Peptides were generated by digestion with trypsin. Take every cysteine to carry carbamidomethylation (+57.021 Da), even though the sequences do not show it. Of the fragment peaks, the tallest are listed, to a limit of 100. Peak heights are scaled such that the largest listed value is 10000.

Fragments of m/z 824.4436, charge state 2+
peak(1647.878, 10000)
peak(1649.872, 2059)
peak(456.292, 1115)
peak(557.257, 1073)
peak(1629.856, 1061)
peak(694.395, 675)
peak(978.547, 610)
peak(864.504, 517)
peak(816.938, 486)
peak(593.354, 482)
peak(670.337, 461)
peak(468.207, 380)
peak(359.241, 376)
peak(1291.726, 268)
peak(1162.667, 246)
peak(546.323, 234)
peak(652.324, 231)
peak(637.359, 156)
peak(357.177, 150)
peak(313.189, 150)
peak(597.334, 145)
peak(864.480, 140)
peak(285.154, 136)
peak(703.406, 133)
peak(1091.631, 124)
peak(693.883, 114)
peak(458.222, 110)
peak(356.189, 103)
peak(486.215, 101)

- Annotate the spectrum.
  359.241  y3 +AIR
456.292  y4 +P
593.354  y5 +H
694.395  y6 +T
864.504  y8 +GI
978.547  y9 +N
1091.631  y10 +L
546.323  y10++
1162.667  y11 +A
486.215  b4
557.257  b5 +A
670.337  b6 +L
637.359  y12-NH3++
693.883  y13-NH3++
468.207  b4-H2O
652.324  b6-H2O
458.222  a4
1647.878  prec
285.154  LNG internal
313.189  LQA internal
356.189  ALNG internal
357.177  DLQ internal

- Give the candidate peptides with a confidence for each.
  - EDLQALNGITHPAIR, secure

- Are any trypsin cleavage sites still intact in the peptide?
  None.

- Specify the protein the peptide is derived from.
  Dephospho-CoA kinase CAB5 (CAB5, Q03941), residues 82 to 96.

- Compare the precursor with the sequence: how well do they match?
  That is an error of -0.8 ppm, since the calculated m/z is 824.4443.